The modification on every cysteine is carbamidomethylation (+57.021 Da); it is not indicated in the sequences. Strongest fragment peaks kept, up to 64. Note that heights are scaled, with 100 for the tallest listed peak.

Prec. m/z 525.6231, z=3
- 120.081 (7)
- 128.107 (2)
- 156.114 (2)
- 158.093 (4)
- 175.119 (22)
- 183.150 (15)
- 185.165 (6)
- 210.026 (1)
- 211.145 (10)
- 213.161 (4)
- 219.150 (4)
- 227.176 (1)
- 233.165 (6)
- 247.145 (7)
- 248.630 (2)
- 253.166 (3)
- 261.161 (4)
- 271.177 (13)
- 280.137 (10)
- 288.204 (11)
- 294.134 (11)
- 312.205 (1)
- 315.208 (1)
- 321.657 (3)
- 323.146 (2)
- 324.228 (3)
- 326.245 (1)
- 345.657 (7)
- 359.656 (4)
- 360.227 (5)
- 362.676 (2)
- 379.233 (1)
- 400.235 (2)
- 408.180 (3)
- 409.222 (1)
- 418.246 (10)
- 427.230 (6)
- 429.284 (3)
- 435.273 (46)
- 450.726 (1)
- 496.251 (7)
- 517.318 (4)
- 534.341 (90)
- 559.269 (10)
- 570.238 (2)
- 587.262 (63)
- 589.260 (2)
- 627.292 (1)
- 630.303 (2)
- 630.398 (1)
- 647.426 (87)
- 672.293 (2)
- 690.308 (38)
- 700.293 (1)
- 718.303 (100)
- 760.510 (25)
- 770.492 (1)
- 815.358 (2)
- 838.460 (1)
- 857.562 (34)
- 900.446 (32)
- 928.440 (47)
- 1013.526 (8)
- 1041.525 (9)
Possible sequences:
#1 [Acetyl]-LRDCMPLIVFIR (0.90)
Modified residues: acetylation on the N-terminus
Matched intensity: 93%
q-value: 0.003
Measured neutral mass: 1573.847 Da
Order not shown by the fragments: L1-R2
Explained peaks:
| m/z | ion |
|---|---|
| 718.303 | b(5) |
| 534.341 | y(4) |
| 647.426 | y(5) |
| 587.262 | b(4) |
| 928.440 | b(7) |
| 435.273 | y(3) |
| 690.308 | a(5) |
| 857.562 | y(7) |
| 900.446 | a(7) |
| 760.510 | y(6) |
| 175.119 | y(1) |
| 183.150 | int PL-CO |
| 271.177 | y(2)-NH3 |
| 294.134 | b(4)++ |
| 288.204 | y(2) |
| 559.269 | a(4) |
| 211.145 | int PL |
| 418.246 | y(3)-NH3 |
| 1041.525 | b(8) |
| 1013.526 | a(8) |
| 247.145 | int VF |
| 120.081 | imm F |
| 185.165 | int IV-CO |
| 427.230 | b(3) |
| 233.165 | int FI-CO |
| 360.227 | int IVF |
| 219.150 | int VF-CO |
| 359.656 | b(5)++ |
| 261.161 | int FI |
| 213.161 | int IV |
| 517.318 | y(4)-NH3 |
| 158.093 | y(1)-NH3 |
| 408.180 | b(6)++ |
| 324.228 | int PLI |
| 429.284 | y(7)++ |
| 570.238 | b(4)-NH3 |
| 128.107 | a(1) |
| 815.358 | b(6) |
| 630.398 | y(5)-NH3 |
| 227.176 | int LI |
| 409.222 | b(3)-H2O |
| 312.205 | b(2) |
| 326.245 | int LIV |
| 700.293 | b(5)-H2O |

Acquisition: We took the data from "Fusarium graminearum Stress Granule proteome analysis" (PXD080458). The sample was taken from Fusarium graminearum. Conditions of this sample: extract: stress granule-enriched fraction. The digestion used trypsin. Mass spectrometer used: Q Exactive.